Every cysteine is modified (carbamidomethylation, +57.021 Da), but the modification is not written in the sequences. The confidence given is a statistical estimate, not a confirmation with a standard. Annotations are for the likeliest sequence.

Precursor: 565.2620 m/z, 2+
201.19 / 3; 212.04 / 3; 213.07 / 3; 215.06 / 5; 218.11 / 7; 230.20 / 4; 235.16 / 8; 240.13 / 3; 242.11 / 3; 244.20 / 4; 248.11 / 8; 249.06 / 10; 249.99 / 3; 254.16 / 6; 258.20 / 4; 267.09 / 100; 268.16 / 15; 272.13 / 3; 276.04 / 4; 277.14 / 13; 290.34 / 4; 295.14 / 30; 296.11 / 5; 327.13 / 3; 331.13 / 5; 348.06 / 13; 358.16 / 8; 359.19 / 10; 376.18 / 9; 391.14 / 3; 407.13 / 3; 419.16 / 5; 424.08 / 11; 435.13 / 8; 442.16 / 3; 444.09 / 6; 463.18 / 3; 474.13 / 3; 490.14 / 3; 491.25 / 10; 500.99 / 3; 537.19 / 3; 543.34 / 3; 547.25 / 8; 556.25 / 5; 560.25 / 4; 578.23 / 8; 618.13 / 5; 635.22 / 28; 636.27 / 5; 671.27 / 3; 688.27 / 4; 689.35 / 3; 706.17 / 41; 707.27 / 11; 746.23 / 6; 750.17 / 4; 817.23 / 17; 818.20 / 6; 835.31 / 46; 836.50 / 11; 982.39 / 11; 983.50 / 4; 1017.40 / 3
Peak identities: 248.11 [y2] | 376.18 [y3] | 491.25 [y4] | 578.23 [y5] | 635.22 [y6] | 706.17 [y7] | 835.31 [y8] | 982.39 [y9] | 295.14 [b2] | 424.08 [b3] | 358.16 [y3-H2O] | 359.19 [y3-NH3] | 474.13 [y4-NH3] | 560.25 [y5-H2O] | 688.27 [y7-H2O] | 817.23 [y8-H2O] | 277.14 [b2-H2O] | 267.09 [a2] | 556.25 [precursor-H2O++] | 636.27 [y6 iso1] | 707.27 [y7 iso1] | 836.50 [y8 iso1]
Match: FFEAGSDQTK
Estimated probability: 99%
Calculated mass: 1128.5088 Da; Error: +0.6 ppm; Bonds covered: 8 of 9; Protein's organism: Bacillus subtilis; Neutral mass: 1128.509 Da; Stretches of unproven order: T9-K10

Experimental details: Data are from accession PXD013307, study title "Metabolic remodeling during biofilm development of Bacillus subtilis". The sample originates from Bacillus subtilis subsp. subtilis NCIB 3610 = ATCC 6051 = DSM 10. The sample: strain: NCIB 3610; material: pellicle biofilm cells; time: 28 h. The protease used was trypsin. The method of fragmentation was HCD. MS2 resolution: low (0.5 m/z tolerance).